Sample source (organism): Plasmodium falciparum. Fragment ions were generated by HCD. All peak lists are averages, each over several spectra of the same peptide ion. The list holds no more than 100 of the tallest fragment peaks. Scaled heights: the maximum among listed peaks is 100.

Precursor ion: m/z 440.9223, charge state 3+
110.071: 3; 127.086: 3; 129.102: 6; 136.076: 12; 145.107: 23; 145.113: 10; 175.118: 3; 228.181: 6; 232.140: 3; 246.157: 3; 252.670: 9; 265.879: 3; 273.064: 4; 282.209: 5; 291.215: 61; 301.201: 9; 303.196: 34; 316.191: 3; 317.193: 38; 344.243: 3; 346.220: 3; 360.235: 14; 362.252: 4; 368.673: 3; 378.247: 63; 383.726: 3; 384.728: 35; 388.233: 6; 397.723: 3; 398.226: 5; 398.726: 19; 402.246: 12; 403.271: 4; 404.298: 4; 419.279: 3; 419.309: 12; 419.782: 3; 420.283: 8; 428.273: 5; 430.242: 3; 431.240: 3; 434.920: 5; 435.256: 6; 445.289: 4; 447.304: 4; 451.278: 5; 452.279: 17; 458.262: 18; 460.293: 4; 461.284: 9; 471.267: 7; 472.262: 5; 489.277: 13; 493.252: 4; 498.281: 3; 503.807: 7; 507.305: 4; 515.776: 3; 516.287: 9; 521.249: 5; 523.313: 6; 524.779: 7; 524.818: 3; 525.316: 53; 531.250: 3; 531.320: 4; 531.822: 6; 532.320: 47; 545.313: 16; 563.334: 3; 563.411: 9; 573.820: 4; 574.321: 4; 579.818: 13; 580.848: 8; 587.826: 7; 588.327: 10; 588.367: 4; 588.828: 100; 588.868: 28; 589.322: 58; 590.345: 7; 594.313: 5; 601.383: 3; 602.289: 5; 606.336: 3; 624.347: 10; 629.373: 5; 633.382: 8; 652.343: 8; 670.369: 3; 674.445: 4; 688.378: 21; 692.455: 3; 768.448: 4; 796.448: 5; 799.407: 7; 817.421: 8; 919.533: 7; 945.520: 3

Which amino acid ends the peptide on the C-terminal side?
K = lysine.

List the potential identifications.
[+144.1021]-SK[+144.1021]EYFSK[+144.1021]
Assignment confidence: very strong

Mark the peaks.
136.076: imm. Y | 145.107: cleaved tag | 232.140: b1 | 252.670: b2^2+ | 291.215: y1 | 317.193: b3^2+ | 360.235: y2-H2O | 378.247: y2 | 398.726: b4^2+ | 434.920: p-H2O^3+ | 435.256: p-H2O^3+ 13C | 472.262: b5^2+ | 507.305: y3-H2O | 515.776: b6^2+ | 525.316: y3 | 545.313: y6^2+ | 633.382: b3 | 670.369: y4-H2O | 688.378: y4 | 768.448: a4 | 796.448: b4 | 799.407: y5-H2O | 817.421: y5

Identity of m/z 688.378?
m/z 688.378 = y4; the last 4 residues (YFSK), charge 1+.

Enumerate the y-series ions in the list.
y1, y2, y3, y4, y5 and y6.

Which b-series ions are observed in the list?
b1, b2, b3, b4, b5 and b6.